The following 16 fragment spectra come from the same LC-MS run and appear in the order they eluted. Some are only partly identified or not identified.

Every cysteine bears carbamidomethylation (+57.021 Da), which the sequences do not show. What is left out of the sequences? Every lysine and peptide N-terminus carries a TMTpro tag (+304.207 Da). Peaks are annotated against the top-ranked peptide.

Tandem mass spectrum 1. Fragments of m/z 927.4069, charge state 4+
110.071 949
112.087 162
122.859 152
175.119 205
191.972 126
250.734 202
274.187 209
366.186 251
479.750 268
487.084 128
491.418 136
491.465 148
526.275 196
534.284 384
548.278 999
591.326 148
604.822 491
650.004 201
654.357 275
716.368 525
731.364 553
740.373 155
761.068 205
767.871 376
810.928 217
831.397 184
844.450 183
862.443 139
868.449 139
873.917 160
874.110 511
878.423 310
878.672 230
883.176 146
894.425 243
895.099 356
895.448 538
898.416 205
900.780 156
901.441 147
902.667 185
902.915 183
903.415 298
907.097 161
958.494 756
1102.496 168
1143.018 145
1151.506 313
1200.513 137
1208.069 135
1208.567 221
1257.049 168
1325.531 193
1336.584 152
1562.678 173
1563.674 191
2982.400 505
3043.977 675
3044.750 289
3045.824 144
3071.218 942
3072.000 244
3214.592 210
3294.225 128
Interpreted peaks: imm(H) (110.071); imm(R-NH3) (112.087); y1 (175.119); y2 (274.187); b4^2 (366.186); b6^2 (479.750); b7^2 (548.278); b8^2 (604.822); b9^2 (654.357); y6 (716.368); b4 (731.364); y7 (831.397); b5 (844.450); parent-H3PO4^4 (902.667); parent-H3PO4^4+i (902.915); b6 (958.494); y21-H3PO4^2 (1200.513); b19^2 (1208.567); y22-H3PO4^2 (1257.049); y12-H3PO4 (1336.584); y14-H3PO4 (1562.678); y14-H3PO4+i (1563.674)
Call: HSSDINHLVTQGRES[+79.9663]PEGSYT[+79.9663]DDANQEVR picked at isotope +1
Estimated confidence: 65%
Competing matches: HSSDINHLVTQGRES[+79.9663]PEGS[+79.9663]YTDDANQEVR picked at isotope +1 (15%); HSSDINHLVT[+79.9663]QGRESPEGSYT[+79.9663]DDANQEVR picked at isotope +1 (5%)
Same sequence; the site is what is uncertain.
From protein: Formin-binding protein 1-like (Fnbp1l, Q8K012)
Organism: Mus musculus

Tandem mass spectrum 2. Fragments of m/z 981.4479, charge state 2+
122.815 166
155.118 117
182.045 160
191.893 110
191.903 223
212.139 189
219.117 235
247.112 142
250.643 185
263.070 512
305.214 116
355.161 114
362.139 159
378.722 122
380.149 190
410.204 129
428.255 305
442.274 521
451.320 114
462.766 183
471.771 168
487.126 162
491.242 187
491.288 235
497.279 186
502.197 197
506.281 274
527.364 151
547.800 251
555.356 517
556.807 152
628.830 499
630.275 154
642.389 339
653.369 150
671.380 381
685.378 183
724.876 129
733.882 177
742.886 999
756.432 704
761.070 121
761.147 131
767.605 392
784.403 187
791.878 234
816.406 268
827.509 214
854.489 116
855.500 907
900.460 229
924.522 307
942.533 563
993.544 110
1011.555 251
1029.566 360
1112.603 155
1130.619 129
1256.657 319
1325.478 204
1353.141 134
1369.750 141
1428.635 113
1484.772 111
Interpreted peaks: int. M[+15.9949]V-CO (219.117); int. M[+15.9949]V (247.112); int. DM[+15.9949] (263.070); intact tag (305.214); y3-H2O (362.139); y3 (380.149); b1 (442.274); b7-H2O^2 (506.281); a2 (527.364); b2 (555.356); b8-H2O^2 (556.807); b10-H3PO4^2 (628.830); b3 (642.389); b11-H3PO4^2 (685.378); b12-H3PO4^2 (742.886); b4 (756.432); b12^2 (791.878); b13-H3PO4^2 (816.406); a5 (827.509); b5 (855.500); b6-H2O (924.522); b6 (942.533); b7-H2O (1011.555); b7 (1029.566); b8-H2O (1112.603); b8 (1130.619); b10-H3PO4 (1256.657); b11-H3PO4 (1369.750); b12-H3PO4 (1484.772)
Call: HLSNVSSTGS[+79.9663]IDM[+15.9949]VD
Estimated confidence: 80%
Competing matches: HLSNVSS[+79.9663]TGSIDM[+15.9949]VD (10%); HLSNVSST[+79.9663]GSIDM[+15.9949]VD (5%)
Same sequence; the site is what is uncertain.
From protein: Microtubule-associated protein tau (Mapt, P10637)
Organism: Mus musculus

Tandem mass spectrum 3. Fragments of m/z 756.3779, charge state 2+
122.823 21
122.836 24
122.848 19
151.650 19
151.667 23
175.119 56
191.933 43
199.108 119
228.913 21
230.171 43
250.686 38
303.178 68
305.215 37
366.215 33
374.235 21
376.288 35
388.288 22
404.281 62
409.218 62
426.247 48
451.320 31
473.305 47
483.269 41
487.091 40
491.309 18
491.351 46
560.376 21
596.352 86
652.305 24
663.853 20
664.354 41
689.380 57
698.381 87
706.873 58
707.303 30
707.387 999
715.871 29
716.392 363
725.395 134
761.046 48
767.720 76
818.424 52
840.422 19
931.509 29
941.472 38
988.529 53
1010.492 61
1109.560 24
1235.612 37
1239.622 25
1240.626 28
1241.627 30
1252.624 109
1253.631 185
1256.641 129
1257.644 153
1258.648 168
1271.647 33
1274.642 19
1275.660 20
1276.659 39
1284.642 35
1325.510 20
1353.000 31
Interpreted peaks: y1 (175.119); intact tag (305.215); a1 (376.288); b1 (404.281); y4-NH3 (409.218); y4 (426.247); b2-H3PO4 (473.305); y5 (483.269); y6 (596.352); b4-H3PO4 (689.380); parent-H3PO4^2 (707.387); y7 (725.395); b5-H3PO4 (818.424); y8 (840.422); b6-H3PO4 (931.509); y9 (941.472); b7-H3PO4 (988.529); y10-H3PO4 (1010.492)
Call: VS[+79.9663]TDELGPPGR
Estimated confidence: 95%
Competing matches: VST[+79.9663]DELGPPGR (5%)
Same sequence; the site is what is uncertain.
Molecular formula: C55[13C]7H104N15[15N]2O24P
From protein: Phospholipid phosphatase-related protein type 3 (Plppr3, Q7TPB0)
Organism: Mus musculus
Cleavage: one end was not made by the enzyme
Residues whose order the peaks leave open: P8-G10

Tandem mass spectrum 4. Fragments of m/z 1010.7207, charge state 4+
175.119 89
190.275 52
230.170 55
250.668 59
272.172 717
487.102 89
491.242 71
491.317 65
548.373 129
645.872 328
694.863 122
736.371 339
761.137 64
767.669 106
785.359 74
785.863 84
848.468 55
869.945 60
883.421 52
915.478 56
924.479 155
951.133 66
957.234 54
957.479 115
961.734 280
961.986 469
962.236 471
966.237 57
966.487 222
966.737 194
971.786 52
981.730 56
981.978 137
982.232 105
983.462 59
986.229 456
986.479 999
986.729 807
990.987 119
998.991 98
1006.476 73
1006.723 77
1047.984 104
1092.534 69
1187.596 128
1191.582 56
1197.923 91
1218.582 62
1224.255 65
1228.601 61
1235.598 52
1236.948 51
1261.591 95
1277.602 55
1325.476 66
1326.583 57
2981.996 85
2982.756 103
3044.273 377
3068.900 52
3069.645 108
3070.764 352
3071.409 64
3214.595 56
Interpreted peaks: y1 (175.119); y2 (272.172); y9-H3PO4^2 (645.872); y9^2 (694.863); b11-H3PO4^2 (736.371); b11^2 (785.359); b11^2+i (785.863); b5 (848.468); b14-H3PO4^2 (869.945); b13^2 (883.421); y16-H3PO4^2 (924.479); b15^2 (983.462); parent-H3PO4^4 (986.229); parent-H3PO4^4+i (986.479); parent-H3PO4^4+2i (986.729); b16-H3PO4^2 (998.991); b16^2 (1047.984); b7 (1092.534); b9-H2O (1228.601); b23-H3PO4^2 (1277.602); b23^2 (1326.583)
Call: SEVVEDEGPRS[+79.9663]PVAEEPGGSGSN[+0.9840]S[+79.9663]SETKLSPR
Estimated confidence: 80%
Competing matches: SEVVEDEGPRS[+79.9663]PVAEEPGGSGSNSSETKLS[+79.9663]PR picked at isotope +1 (10%)

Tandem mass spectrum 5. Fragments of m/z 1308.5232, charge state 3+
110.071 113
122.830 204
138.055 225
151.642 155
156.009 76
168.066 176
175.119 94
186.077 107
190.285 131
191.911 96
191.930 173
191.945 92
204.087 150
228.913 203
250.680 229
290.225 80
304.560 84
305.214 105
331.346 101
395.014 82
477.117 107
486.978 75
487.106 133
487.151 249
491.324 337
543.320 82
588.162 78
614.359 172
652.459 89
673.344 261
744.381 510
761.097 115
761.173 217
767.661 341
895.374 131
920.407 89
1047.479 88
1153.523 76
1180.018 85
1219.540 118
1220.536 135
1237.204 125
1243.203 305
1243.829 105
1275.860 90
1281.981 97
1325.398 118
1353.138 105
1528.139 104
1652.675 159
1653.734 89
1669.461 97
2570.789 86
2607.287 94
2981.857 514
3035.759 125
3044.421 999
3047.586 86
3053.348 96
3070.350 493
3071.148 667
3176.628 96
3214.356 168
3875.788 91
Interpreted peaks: imm(H) (110.071); y1 (175.119); intact tag (305.214); b2 (543.320); b3 (614.359); y6 (673.344); y7 (744.381); y18^2 (895.374); y12 (1219.540); y12+i (1220.536); y17 (1652.675)
Call: HTAPDS[+79.9663]DS[+79.9663]DEAEDLSVHSGSSDGSDTDAPGASWR picked at isotope +1
Estimated confidence: 40%
Competing matches: HTAPDS[+79.9663]DSDEAEDLS[+79.9663]VHSGSSDGSDTDAPGASWR picked at isotope +1 (15%); HTAPDSDS[+79.9663]DEAEDLS[+79.9663]VHSGSSDGSDTDAPGASWR picked at isotope +1 (5%)
Same sequence; the site is what is uncertain.

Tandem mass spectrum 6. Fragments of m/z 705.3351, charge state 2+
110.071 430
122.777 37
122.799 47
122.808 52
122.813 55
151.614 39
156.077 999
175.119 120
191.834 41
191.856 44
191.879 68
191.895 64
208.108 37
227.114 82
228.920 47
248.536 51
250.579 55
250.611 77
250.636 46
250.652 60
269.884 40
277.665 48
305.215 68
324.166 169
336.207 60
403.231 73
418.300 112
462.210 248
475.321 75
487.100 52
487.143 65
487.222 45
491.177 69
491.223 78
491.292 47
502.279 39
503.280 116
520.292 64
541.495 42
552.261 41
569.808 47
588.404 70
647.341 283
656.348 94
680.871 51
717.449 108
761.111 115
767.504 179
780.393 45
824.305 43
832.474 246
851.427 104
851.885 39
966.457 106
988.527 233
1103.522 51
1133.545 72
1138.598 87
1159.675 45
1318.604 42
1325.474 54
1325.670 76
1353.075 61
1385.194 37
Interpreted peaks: imm(H) (110.071); y1 (156.077); y2 (227.114); intact tag (305.215); y3 (324.166); b1 (418.300); b2 (475.321); b3 (588.404); parent-H3PO4^2 (656.348); b4 (717.449); b5 (832.474); b7-H3PO4 (988.527)
Call: LGLEDSS[+79.9663]PAH
Estimated confidence: 85%
Competing matches: LGLEDS[+79.9663]SPAH (15%)
Same sequence; the site is what is uncertain.
Molecular formula: C51[13C]7H94N13[15N]2O23P
From protein: PiggyBac transposable element-derived protein 5 (Pgbd5, D3YZI9)
Organism: Mus musculus
Cleavage: one end was not made by the enzyme
Residues whose order the peaks leave open: S6-S7

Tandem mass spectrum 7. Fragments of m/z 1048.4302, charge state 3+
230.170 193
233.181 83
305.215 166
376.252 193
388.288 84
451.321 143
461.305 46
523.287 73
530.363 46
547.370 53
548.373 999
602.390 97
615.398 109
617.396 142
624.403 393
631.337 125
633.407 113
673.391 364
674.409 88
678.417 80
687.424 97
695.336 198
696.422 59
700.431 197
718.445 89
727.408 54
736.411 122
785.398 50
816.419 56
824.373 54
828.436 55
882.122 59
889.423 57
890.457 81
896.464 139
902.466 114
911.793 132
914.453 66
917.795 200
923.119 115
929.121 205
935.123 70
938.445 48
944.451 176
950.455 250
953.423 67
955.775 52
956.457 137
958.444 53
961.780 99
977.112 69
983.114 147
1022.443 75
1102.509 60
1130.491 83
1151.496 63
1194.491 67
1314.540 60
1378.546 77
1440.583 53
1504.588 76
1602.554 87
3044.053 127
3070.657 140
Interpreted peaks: intact tag (305.215); b1 (376.252); y1 (451.321); b2 (523.287); y2-H2O (530.363); y2 (548.373); y3-H3PO4 (617.396); y6-H3PO4^2 (624.403); b4-CH4SO (631.337); y6^2 (673.391); b4 (695.336); y4-H3PO4 (718.445); y8-H3PO4^2 (736.411); y8^2 (785.398); y4 (816.419); b5 (824.373); b6-CH4SO (889.423); b6 (953.423); b7-H3PO4 (1022.443); b9-H3PO4 (1194.491)
Call: AM[+15.9949]GDEES[+79.9663]GDS[+79.9663]DGS[+79.9663]PKTS[+79.9663]PK
Estimated confidence: 95%
Competing matches: none
Molecular formula: C98[13C]21H198N24[15N]6O57P4S
From protein: Disks large-associated protein 3 (Dlgap3, Q6PFD5)
Organism: Mus musculus
Residues whose order the peaks leave open: G3-D4, S7-D11, G12-S13, P14-K15, T16-S17

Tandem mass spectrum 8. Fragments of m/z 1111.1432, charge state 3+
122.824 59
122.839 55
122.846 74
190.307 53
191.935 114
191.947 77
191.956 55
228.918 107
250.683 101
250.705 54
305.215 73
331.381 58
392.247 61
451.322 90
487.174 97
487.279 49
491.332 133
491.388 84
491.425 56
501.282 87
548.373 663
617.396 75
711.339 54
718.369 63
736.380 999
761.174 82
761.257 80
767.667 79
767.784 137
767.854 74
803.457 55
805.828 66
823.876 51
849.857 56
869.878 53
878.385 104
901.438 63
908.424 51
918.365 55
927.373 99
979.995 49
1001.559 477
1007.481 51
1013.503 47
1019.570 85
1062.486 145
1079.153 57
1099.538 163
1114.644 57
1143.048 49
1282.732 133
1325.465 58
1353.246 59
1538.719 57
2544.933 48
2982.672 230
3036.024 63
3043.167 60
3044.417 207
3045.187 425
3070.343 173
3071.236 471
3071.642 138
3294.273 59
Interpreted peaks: intact tag (305.215); b1 (392.247); y1 (451.322); y7-H3PO4^2 (501.282); y2 (548.373); y3-H3PO4 (617.396); b4-H2O (718.369); b4 (736.380); y5-H3PO4 (803.457); b11^2 (805.828); y5 (901.438); b14-H3PO4^2 (927.373); y7-H3PO4 (1001.559); b7-H3PO4 (1062.486); y7 (1099.538); y8-H3PO4 (1114.644); y10-H3PO4 (1282.732)
Call: SQTDPCS[+79.9663]PTHDSSS[+79.9663]PALPTGES[+79.9663]PK
Estimated confidence: 60%
Competing matches: SQTDPCS[+79.9663]PTHDS[+79.9663]SSPALPTGES[+79.9663]PK (15%); SQTDPCS[+79.9663]PTHDSS[+79.9663]SPALPTGES[+79.9663]PK (10%)
Same sequence; the site is what is uncertain.
From protein: Zinc finger protein 358 (Zfp358, E9Q8M1)
Organism: Mus musculus

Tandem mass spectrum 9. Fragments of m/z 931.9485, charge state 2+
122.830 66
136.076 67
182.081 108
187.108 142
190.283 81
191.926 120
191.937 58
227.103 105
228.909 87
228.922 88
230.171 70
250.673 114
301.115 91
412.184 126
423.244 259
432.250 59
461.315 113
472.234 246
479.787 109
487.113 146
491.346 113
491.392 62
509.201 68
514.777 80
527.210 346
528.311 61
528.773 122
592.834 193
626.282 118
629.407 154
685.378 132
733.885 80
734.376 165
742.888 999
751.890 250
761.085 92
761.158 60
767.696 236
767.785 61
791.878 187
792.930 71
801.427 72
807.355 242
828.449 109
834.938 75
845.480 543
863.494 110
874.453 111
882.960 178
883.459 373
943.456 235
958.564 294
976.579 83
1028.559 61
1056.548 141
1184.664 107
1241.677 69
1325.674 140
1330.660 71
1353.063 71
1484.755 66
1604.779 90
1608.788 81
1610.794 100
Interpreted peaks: imm(Y) (136.076); y1 (182.081); int. PE (227.103); int. GQD (301.115); int. PEGQ (412.184); b1 (461.315); b6-H3PO4^2 (479.787); int. PEGQD (527.210); b7-H3PO4^2 (528.311); b6^2 (528.773); b8-H3PO4^2 (592.834); int. PEGQDV (626.282); b3-H3PO4 (629.407); b10-H3PO4^2 (685.378); b11-H3PO4^2 (742.888); b11^2 (791.878); y7 (807.355); b5-H3PO4 (845.480); parent-H3PO4^2 (882.960); parent-H3PO4^2+i (883.459); b5 (943.456); b6-H3PO4 (958.564); b6 (1056.548); b8-H3PO4 (1184.664); b9-H3PO4 (1241.677); b11-H3PO4 (1484.755)
Call: RVS[+79.9663]TDLPEGQDVY
Estimated confidence: 85%
Competing matches: RVST[+79.9663]DLPEGQDVY (10%)
Same sequence; the site is what is uncertain.
Molecular formula: C71[13C]7H125N18[15N]2O30P
From protein: HECT-type E3 ubiquitin transferase (Herc1, E9PZP8)
Organism: Mus musculus
Cleavage: one end was not made by the enzyme
Residues whose order the peaks leave open: V2-D5, P7-D11

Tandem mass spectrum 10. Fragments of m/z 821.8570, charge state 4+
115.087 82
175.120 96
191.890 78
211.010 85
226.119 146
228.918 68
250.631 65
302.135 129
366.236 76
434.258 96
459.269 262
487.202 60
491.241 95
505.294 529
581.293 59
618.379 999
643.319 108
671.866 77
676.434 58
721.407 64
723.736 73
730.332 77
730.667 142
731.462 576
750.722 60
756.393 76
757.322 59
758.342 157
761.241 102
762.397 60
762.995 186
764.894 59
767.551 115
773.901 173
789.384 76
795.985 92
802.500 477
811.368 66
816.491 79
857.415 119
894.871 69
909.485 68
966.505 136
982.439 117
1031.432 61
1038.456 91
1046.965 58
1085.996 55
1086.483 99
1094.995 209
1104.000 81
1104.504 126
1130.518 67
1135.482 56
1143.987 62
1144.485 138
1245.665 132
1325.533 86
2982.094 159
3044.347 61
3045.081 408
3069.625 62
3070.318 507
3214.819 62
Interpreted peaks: y1 (175.120); b1 (434.258); y5 (459.269); b2 (505.294); b3 (618.379); y7-H3PO4 (643.319); b4 (731.462); y8-H3PO4 (758.342); b5 (802.500); y9-H3PO4 (857.415)
Call: EAILAPQCLSHRGS[+79.9663]ET[+79.9663]DVDS[+79.9663]DGGAVR
Estimated confidence: 30%
Competing matches: EAILAPQCLS[+79.9663]HRGSET[+79.9663]DVDS[+79.9663]DGGAVR (30%); EAILAPQCLS[+79.9663]HRGS[+79.9663]ETDVDS[+79.9663]DGGAVR (25%)
Same sequence; the site is what is uncertain.
From protein: Bromodomain and WD repeat-containing protein 1 (Brwd1, Q921C3)
Organism: Mus musculus

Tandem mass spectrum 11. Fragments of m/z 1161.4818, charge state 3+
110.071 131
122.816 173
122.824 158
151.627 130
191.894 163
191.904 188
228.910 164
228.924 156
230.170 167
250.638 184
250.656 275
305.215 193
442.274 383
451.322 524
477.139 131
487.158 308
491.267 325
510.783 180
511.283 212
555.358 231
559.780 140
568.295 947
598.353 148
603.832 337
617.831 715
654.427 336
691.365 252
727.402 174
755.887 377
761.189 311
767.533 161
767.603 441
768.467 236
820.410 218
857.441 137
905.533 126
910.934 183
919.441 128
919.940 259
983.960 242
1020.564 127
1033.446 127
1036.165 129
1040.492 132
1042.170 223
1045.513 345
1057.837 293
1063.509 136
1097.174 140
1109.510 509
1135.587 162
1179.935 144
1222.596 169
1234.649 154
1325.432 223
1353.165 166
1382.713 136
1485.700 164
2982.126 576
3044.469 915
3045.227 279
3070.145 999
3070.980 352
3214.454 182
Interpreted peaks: imm(H) (110.071); intact tag (305.215); b1 (442.274); y1 (451.322); b6^2 (510.783); b6^2+i (511.283); b2 (555.358); b7-NH3^2 (559.780); b7^2 (568.295); y2 (598.353); b8^2 (617.831); b3 (654.427); b9^2 (691.365); y3 (727.402); b10^2 (755.887); b4 (768.467); b11^2 (820.410); b5 (905.533); b13-H3PO4^2 (919.441); b13-H3PO4^2+i (919.940); b14-H3PO4^2 (983.960); b6 (1020.564); y6-H3PO4 (1040.492); b7 (1135.587); b8 (1234.649)
Call: HIVNHDDVFEES[+79.9663]EELS[+79.9663]S[+79.9663]DEEM[+15.9949]K
Estimated confidence: 95%
Competing matches: none
Molecular formula: C125[13C]14H217N30[15N]4O61P3S
From protein: Erbin (Erbin, Q80TH2)
Organism: Mus musculus
Residues whose order the peaks leave open: S12-E19

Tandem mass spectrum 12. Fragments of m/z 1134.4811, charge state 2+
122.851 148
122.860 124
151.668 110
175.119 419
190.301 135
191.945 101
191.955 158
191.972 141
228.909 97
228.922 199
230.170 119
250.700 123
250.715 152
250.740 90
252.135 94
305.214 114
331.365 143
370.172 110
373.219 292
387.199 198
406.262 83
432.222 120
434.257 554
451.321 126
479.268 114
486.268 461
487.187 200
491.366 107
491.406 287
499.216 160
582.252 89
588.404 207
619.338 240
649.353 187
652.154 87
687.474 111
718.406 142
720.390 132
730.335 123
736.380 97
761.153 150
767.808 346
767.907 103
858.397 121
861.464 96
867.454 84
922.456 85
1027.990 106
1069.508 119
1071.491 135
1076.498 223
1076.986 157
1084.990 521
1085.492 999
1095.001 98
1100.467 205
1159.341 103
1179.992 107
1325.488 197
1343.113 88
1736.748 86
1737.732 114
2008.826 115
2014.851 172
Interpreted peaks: y1 (175.119); intact tag (305.214); y3-NH3 (370.172); y3 (387.199); a1 (406.262); b1 (434.257); y4 (486.268); b3 (649.353); b4 (720.390); y6 (730.335); b5 (867.454); b7 (1069.508); parent-H3PO4^2 (1084.990); parent-H3PO4^2+i (1085.492); y9-H3PO4 (1100.467)
Call: ENTAFSDWS[+79.9663]DEDVPDR picked at isotope +1
Estimated confidence: 95%
Competing matches: none
Molecular formula: C87[13C]7H137N22[15N]2O39P
From protein: Zinc finger CCCH domain-containing protein 13 (Zc3h13, E9Q784)
Organism: Mus musculus
Residues whose order the peaks leave open: N2-T3, S6-D7, W8-D10, E11-D12, P14-D15

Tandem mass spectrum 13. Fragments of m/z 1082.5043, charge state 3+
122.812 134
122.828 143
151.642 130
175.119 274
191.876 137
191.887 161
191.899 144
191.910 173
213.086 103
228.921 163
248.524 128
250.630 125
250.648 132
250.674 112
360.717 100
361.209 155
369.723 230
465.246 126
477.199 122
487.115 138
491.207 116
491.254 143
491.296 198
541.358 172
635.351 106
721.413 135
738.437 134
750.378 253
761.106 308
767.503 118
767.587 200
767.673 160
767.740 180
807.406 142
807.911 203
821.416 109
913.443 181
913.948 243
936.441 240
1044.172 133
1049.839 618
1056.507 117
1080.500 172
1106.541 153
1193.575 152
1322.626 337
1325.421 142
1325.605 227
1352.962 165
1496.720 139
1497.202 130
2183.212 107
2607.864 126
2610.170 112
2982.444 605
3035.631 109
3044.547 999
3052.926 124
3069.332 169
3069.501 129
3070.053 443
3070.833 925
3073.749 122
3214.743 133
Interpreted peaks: y1 (175.119); y6-H3PO4^2 (369.723); b1 (465.246); y4 (541.358); b3 (635.351); y6-H3PO4 (738.437); b4 (750.378); y14-H3PO4^2 (807.406); y14-H3PO4^2+i (807.911); b5 (821.416); y16-H3PO4^2 (913.443); y16-H3PO4^2+i (913.948); b6 (936.441); parent-H3PO4^3 (1049.839); b8 (1080.500); y20-H3PO4^2 (1106.541); b9 (1193.575); b10 (1322.626)
Call: CGIDADSGLEPDELAGENFDQS[+79.9663]PLRR
Estimated confidence: 90%
Competing matches: none
Molecular formula: C126[13C]7H211N36[15N]2O52PS
From protein: DENN domain-containing protein 5B (Dennd5b, A2RSQ0)
Organism: Mus musculus
Cleavage: one end was not made by the enzyme
Residues whose order the peaks leave open: G2-I3, S7-G8, P11-S22, P23-R25

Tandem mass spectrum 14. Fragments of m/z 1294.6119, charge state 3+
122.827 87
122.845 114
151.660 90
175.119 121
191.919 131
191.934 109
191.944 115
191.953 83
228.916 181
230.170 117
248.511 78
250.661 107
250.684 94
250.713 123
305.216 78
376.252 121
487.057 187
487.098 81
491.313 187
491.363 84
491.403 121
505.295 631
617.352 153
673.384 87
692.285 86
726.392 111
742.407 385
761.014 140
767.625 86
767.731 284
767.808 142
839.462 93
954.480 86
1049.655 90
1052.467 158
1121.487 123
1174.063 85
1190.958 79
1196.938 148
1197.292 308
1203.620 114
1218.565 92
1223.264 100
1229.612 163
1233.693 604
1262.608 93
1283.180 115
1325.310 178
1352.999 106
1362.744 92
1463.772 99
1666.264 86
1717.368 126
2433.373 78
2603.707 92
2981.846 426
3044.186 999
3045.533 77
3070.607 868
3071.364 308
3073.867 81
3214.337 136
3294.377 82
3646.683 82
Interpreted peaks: y1 (175.119); intact tag (305.216); b1 (376.252); b2 (505.295); y13^2 (617.352); b4 (673.384); y8 (726.392); b5-H3PO4 (742.407); y9 (839.462); b7-H3PO4 (954.480); b7 (1052.467); b8-H3PO4 (1121.487); y13 (1233.693); y23-H3PO4^2 (1283.180); y14 (1362.744); y15 (1463.772)
Call: AEPAS[+79.9663]PDS[+79.9663]PKGS[+79.9663]SETETEPPVTLASGPAPAR
Estimated confidence: 30%
Competing matches: AEPAS[+79.9663]PDS[+79.9663]PKGSS[+79.9663]ETETEPPVTLASGPAPAR (30%); AEPAS[+79.9663]PDS[+79.9663]PKGSSET[+79.9663]ETEPPVTLASGPAPAR (20%)
Same sequence; the site is what is uncertain.
From protein: Steroid hormone receptor ERR1 (Esrra, O08580)
Organism: Mus musculus

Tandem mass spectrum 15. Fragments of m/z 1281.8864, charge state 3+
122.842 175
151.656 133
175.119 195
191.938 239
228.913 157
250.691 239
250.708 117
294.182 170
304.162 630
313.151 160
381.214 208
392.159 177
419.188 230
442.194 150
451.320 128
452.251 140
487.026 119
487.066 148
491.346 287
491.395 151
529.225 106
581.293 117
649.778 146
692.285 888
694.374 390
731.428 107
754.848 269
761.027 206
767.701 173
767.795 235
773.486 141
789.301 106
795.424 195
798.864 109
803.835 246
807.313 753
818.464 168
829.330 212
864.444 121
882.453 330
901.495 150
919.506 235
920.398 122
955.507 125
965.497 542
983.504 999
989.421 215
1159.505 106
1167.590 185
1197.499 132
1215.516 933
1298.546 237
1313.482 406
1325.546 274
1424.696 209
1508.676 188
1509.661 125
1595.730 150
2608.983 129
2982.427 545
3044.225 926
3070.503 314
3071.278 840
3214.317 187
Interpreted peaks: y1 (175.119); y2 (304.162); int. PSQ (313.151); int. PLT[+79.9663] (392.159); y3 (419.188); int. PSQE (442.194); b1 (452.251); int. PSQES (529.225); b2 (581.293); y6 (692.285); b3 (694.374); b4-CH4SO (731.428); y7-H2O (789.301); b4 (795.424); y14-H2O^2 (803.835); y7 (807.313); b5-CH4SO (818.464); b5-H2O (864.444); b5 (882.453); b6-CH4SO (919.506); y8 (920.398); a6 (955.507); b6-H2O (965.497); b6 (983.504); y9-H2O (989.421); b8 (1167.590); y11-H2O (1215.516); b10 (1424.696)
Call: M[+15.9949]ELTSTPSQESAGGDLQS[+79.9663]PLT[+79.9663]PESIN[+0.9840]GTDDER
Estimated confidence: 90%
Competing matches: none
Molecular formula: C144[13C]7H246N38[15N]2O70P2S
From protein: Homer protein homolog 1 (Homer1, Q9Z2Y3)
Organism: Mus musculus
Residues whose order the peaks leave open: P7-S8, Q9-E10, S11-S24, G27-D29

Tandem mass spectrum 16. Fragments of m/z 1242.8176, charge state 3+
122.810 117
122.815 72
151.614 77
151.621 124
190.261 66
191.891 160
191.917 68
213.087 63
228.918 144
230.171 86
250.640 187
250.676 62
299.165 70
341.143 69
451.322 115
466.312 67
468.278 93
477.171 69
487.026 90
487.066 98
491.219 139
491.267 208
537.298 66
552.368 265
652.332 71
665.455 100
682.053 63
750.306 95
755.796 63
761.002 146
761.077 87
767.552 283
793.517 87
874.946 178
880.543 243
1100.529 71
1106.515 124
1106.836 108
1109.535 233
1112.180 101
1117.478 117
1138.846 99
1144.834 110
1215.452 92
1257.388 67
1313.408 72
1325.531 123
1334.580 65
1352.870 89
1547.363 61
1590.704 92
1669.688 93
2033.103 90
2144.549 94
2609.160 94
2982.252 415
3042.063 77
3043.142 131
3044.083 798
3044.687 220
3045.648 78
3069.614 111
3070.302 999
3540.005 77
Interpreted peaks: y1 (451.322); b1 (468.278); b2-H3PO4 (537.298); y2 (552.368); b3-H3PO4 (652.332); y3 (665.455); b3 (750.306); y4 (793.517); y12^2 (874.946); y5 (880.543); y16-H2O^2 (1100.529); y16^2 (1109.535)
Call: YS[+79.9663]DT[+79.9663]T[+79.9663]DS[+79.9663]DPENEPFDEDQHSQITK
Estimated confidence: 90%
Competing matches: none
Molecular formula: C132[13C]14H222N32[15N]4O69P4
From protein: Phosphatidylinositol 3,4,5-trisphosphate 3-phosphatase and dual-specificity protein phosphatase PTEN (Pten, O08586)
Organism: Mus musculus
Residues whose order the peaks leave open: S2-D3, T4-D8, P9-E12, P13-H19

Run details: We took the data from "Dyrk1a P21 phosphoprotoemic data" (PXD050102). Derived from Mus musculus. Whole brains snap-frozen, trypsin-digested, fractionated by solid-phase extraction; phosphopeptides enriched by site-specific antibody immunoaffinity (protein A beads); LC-MS/MS on Orbitrap Fusion. The sample: material: whole brain; time: postnatal day 21; extract: phosphopeptide immunoaffinity enrichment. Proteolysis was carried out with trypsin. Spectra were recorded on Orbitrap Fusion using HCD fragmentation.